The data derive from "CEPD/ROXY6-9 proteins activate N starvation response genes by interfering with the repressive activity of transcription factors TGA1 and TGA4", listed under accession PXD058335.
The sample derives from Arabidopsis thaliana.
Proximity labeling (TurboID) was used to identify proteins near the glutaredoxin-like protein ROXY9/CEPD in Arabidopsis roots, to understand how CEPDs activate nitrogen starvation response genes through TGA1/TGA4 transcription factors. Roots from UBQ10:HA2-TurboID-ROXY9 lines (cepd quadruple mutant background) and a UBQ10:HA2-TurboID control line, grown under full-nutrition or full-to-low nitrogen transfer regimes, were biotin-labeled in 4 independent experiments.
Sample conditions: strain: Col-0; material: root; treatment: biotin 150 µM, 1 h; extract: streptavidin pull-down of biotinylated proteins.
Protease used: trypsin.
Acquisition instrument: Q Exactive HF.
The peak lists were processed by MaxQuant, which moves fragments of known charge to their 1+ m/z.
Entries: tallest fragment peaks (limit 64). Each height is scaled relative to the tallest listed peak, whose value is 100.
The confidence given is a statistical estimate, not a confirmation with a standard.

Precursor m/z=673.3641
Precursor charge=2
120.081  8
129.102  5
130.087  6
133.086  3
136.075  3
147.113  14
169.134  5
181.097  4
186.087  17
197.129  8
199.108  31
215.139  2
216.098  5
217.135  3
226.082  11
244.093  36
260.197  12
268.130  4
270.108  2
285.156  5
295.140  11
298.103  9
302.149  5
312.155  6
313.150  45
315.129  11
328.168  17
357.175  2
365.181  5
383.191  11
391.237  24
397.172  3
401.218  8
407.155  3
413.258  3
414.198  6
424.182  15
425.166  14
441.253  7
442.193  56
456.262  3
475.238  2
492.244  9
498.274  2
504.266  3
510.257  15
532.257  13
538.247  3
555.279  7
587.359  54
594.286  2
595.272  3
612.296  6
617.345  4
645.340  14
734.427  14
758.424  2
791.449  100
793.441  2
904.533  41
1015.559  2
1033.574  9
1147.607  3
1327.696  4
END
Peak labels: 147.113 = y1, 260.197 = y2, 391.237 = y3, 587.359 = y5, 734.427 = y6, 791.449 = y7, 904.533 = y8, 1033.574 = y9, 1147.607 = y10, 199.108 = b2, 313.150 = b3, 442.193 = b4, 555.279 = b5, 612.296 = b6, 129.102 = y1-18, 130.087 = y1-17, 1015.559 = y9-18, 181.097 = b2-18, 295.140 = b3-18, 424.182 = b4-18, 425.166 = b4-17, 538.247 = b5-17, 594.286 = b6-18, 595.272 = b6-17, 285.156 = a3, 414.198 = a4, 169.134 = int PV-28, 186.087 = int AN, 197.129 = int PV, 216.098 = int NE-28, 226.082 = int NE-18, 244.093 = int NE, 302.149 = int GFP, 315.129 = int ANE, 328.168 = int PVM, 357.175 = int NEI, 401.218 = int GFPV, 441.253 = int PVMI, 475.238 = int FPVM, 120.081 = Imm-F
Assignment: [Formyl]-VANEIGFPVMIK
Confidence: 80%
Neutral mass: 1344.714 Da